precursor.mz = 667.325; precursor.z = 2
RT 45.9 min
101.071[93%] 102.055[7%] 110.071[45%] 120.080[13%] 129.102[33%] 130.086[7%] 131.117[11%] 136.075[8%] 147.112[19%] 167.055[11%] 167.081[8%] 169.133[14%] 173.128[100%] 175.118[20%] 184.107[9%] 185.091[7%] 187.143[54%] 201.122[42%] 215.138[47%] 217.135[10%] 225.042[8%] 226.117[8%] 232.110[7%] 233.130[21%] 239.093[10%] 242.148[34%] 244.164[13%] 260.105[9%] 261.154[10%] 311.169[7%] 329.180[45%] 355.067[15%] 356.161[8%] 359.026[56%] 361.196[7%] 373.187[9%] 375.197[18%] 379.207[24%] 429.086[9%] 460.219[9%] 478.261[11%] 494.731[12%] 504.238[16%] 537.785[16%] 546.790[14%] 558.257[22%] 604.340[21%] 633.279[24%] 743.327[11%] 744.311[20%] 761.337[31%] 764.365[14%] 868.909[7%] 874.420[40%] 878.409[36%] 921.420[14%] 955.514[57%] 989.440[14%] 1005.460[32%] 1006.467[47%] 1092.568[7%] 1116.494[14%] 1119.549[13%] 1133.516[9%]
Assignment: SLQMLQEENNK (99%)
Monoisotopic mass: 1332.6344 Da | Source protein: CAP-Gly domain containing linker protein 1 (CLIP1, A0A671VVG4) | Location: 1963-1973 | Observed mass: 1332.635 Da | Residues the ladder does not order: S1-L2
Fragment annotation:
a2 173.128
immonium Q 101.071
b3 329.180
b2 201.122
y7 874.420
y1-H2O 129.102
y8 1005.460
y6 761.337
y5 633.279
y9-H2O(2+) 558.257
y6-NH3 744.311
y1 147.112
y3 375.197
y4 504.238
y9-NH3 1116.494
y6-H2O 743.327
y2 261.154
internal LQM 373.187
y9 1133.516
b4 460.219
y1-NH3 130.086
b3-H2O 311.169
immonium E 102.055

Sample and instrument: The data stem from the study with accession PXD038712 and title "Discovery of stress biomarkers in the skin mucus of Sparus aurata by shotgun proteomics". Sample source (organism): Sparus aurata. Sample details: material: skin mucus; treatment: hypoxia. Proteins were proteolysed with trypsin. Which instrument? Q Exactive.